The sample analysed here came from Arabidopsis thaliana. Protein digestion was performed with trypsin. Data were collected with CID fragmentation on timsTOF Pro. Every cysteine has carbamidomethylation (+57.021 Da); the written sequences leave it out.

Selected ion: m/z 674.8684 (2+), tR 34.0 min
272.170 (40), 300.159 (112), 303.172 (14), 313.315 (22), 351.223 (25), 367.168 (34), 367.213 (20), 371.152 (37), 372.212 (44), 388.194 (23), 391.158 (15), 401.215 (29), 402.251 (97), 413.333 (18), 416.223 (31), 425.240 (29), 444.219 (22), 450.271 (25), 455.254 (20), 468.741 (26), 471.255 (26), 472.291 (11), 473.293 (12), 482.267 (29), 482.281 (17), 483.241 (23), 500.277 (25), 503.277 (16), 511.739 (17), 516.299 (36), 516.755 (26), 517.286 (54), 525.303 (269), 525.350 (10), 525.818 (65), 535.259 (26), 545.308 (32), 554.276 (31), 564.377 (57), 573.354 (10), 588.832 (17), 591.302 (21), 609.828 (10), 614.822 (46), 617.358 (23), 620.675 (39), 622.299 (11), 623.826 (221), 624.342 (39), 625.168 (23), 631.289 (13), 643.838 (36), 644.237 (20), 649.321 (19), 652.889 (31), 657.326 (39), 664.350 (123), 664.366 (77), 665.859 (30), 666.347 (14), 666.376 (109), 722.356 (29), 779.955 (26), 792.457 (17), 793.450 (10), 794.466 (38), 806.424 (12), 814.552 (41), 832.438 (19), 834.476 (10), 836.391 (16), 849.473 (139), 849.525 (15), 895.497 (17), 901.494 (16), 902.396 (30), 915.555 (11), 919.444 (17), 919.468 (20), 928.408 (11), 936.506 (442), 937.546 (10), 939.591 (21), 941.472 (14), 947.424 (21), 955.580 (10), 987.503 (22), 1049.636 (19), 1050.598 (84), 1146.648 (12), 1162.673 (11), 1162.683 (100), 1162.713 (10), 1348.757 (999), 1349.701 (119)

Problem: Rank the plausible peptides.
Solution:
* DAILSGKFDQVR (confidence 0.99)

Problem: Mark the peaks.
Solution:
- y3, 402.251
- y4, 517.286
- y5, 664.350
- y6, 792.457
- y7, 849.473
- y7++, 425.240
- y8, 936.506
- y9++, 525.303
- y10, 1162.673
- y11++, 617.358
- b3, 300.159
- b5, 500.277
- y7-NH3, 832.438
- y8-NH3, 919.468
- y9-H2O++, 516.299
- b5-H2O, 482.267
- precursor-H2O++, 665.859

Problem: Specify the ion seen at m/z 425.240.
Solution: m/z 425.240 represents y7++, namely the last 7 residues (GKFDQVR), charge 2+.

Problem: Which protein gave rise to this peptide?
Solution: 2,3-bisphosphoglycerate-independent phosphoglycerate mutase 1 (PGM1, O04499), residues 411 to 422 (not unique: other genes encoding it, 2).

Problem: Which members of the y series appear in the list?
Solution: y3, y4, y5, y6, y7, y8, y9, y10 and y11.

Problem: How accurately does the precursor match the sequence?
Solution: The calculated m/z is 674.8646, so the error is +5.6 ppm.